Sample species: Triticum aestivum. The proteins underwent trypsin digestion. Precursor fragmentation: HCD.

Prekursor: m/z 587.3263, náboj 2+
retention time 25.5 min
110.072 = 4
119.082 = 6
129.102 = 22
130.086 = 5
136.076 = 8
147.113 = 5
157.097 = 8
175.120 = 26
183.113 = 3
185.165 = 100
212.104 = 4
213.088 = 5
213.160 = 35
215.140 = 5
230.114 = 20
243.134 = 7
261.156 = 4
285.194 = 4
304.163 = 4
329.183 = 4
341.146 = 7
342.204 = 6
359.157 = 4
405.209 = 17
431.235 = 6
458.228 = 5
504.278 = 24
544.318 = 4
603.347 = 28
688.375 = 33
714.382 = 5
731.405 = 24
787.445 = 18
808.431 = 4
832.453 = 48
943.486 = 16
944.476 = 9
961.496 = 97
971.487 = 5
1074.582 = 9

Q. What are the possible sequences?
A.
#1 VIETQVVTER, 99%

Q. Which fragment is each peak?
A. 185.165 [a2], 961.496 [y8], 832.453 [y7], 213.160 [b2], 603.347 [y5], 175.120 [y1], 504.278 [y4], 731.405 [y6], 230.114 [TQ internal], 405.209 [y3], 943.486 [y8-H2O], 1074.582 [y9], 944.476 [y8-NH3], 243.134 [IE internal], 341.146 [ETQ-H2O internal], 342.204 [b3], 215.140 [IE-CO internal], 714.382 [y6-NH3], 458.228 [ETQV internal], 359.157 [ETQ internal], 212.104 [TQ-H2O internal], 304.163 [y2], 329.183 [TQV internal]

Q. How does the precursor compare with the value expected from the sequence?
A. From the calculated m/z, 587.3273, an error of -1.7 ppm follows.

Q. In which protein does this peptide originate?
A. Glycine-rich RNA-binding protein (LOC123044878, A0A3B6C520), residues 33 to 42 (shared; other genes: 2).